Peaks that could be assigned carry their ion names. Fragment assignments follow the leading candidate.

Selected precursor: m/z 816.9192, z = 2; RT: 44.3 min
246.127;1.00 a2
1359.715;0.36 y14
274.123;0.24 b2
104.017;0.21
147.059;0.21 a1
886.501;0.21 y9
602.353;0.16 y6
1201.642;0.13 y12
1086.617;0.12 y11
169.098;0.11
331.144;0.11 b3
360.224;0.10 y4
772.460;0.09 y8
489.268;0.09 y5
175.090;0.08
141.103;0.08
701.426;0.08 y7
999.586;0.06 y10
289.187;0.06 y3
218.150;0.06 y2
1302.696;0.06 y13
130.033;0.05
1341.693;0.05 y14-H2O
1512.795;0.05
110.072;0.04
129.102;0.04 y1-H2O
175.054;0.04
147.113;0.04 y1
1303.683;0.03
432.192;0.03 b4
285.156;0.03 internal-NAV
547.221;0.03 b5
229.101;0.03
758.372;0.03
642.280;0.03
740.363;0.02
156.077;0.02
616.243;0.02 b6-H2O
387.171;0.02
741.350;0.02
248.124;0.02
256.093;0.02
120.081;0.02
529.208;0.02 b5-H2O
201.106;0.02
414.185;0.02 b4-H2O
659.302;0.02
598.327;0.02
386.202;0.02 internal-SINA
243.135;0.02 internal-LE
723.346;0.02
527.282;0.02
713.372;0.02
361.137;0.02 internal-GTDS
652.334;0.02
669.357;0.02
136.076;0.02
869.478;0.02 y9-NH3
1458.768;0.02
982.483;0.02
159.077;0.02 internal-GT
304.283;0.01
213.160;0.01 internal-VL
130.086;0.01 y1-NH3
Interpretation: C(+71.04)VGTDSINAVLEAAAK
Conf.: near certain, 99%
Modifications: propionamide on C1
Molecular formula: C68H117N19O25S
Bonds covered: 14 of 15
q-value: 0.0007
Order not fixed by the main ion series: C1-V2

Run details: The digesting enzyme was trypsin. Measurements were performed with Q Exactive as the instrument.